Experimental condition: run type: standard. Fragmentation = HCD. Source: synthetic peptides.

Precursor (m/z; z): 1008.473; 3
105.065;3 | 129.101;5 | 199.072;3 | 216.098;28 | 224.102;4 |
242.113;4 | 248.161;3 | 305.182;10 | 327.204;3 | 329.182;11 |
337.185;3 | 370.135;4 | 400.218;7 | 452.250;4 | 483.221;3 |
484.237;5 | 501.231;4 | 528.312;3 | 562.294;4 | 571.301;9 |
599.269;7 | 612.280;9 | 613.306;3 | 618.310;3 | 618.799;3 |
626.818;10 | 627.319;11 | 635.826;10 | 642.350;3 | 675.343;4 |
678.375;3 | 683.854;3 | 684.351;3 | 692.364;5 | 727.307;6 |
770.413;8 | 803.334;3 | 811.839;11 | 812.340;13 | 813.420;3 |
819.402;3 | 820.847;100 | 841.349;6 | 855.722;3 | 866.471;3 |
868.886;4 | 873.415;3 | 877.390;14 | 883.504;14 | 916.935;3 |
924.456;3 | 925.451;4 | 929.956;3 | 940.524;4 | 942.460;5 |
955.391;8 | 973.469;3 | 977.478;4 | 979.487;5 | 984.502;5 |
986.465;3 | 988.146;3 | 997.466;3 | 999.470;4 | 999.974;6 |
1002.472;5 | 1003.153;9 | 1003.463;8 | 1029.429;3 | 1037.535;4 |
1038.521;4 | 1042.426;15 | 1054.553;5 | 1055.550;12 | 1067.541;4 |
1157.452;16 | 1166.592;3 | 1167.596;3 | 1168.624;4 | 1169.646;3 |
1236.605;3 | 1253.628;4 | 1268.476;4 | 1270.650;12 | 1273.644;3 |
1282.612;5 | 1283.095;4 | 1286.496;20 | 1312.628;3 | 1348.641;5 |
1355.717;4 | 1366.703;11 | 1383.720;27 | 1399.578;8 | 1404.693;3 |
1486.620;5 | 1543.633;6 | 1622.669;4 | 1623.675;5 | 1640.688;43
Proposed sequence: SQIAKNQIGNSELPGSLEDSNNDC(+57.02)FGTK, 0.99
Modifications: carbamidomethylation on C24
Formula: C124H199N37O49S
Calculated monoisotopic mass: 3022.3938 Da
Precursor neutral mass: 3022.397 Da
Marked peaks:
* 129.101 = y1-H2O
* 199.072 = b2-NH3
* 216.098 = b2
* 224.102 = int(PGS-H2O)
* 242.113 = int(PGS)
* 248.161 = y2
* 305.182 = y3
* 329.182 = b3
* 400.218 = b4
* 452.250 = y4
* 484.237 = int(PGSLE)
* 528.312 = b5
* 562.294 = b11-H2O^2
* 571.301 = b11^2
* 599.269 = int(PGSLED)
* 612.280 = y5
* 626.818 = b12-H2O^2
* 627.319 = b12-H2O^2 13C
* 635.826 = b12^2
* 642.350 = b6
* 683.854 = b13-NH3^2
* 684.351 = b13-NH3^2 13C
* 692.364 = b13^2
* 727.307 = y6
* 770.413 = b7
* 811.839 = y15-H2O^2
* 812.340 = y15-NH3^2
* 820.847 = y15^2
* 841.349 = y7
* 866.471 = b8-NH3
* 877.390 = y16^2
* 883.504 = b8
* 940.524 = b9
* 955.391 = y8
* 1002.472 = precursor-H2O^3
* 1037.535 = b10-NH3
* 1042.426 = y9
* 1054.553 = b10
* 1157.452 = y10
* 1268.476 = y11-H2O
* 1286.496 = y11
* 1366.703 = b13-NH3
* 1383.720 = b13
* 1399.578 = y12
* 1486.620 = y13
* 1543.633 = y14
* 1622.669 = y15-H2O
* 1623.675 = y15-H2O 13C
* 1640.688 = y15